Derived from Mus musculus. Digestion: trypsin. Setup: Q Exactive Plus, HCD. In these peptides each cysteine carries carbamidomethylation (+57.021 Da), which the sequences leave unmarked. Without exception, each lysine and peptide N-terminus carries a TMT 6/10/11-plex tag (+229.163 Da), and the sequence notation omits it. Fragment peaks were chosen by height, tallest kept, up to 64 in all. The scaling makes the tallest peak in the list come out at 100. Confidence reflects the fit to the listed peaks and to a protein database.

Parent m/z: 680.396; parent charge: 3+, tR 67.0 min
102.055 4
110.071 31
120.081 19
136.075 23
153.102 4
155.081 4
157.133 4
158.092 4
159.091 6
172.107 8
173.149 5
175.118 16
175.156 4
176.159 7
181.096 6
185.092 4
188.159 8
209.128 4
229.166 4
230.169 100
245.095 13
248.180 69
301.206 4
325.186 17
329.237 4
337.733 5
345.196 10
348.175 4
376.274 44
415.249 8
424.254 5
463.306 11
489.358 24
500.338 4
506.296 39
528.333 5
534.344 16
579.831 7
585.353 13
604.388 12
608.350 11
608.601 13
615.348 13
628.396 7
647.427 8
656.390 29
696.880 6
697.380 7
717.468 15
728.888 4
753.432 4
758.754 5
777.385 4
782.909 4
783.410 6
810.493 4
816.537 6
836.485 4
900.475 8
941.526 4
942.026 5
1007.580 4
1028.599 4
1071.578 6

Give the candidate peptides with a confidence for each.
DKPPDFAYLASK - very high, 99%

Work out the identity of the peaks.
y1 at 376.274; y2 at 463.306; y3 at 534.344; y4 at 647.427; y5 at 810.493; y7 at 1028.599; b1 at 345.196; b5 2+ at 506.296; b6 2+ at 579.831; b7 2+ at 615.348; b8 2+ at 696.880; immonium F at 120.081; immonium Y at 136.075; intact tag at 230.169; b8 2+ isotope at 697.380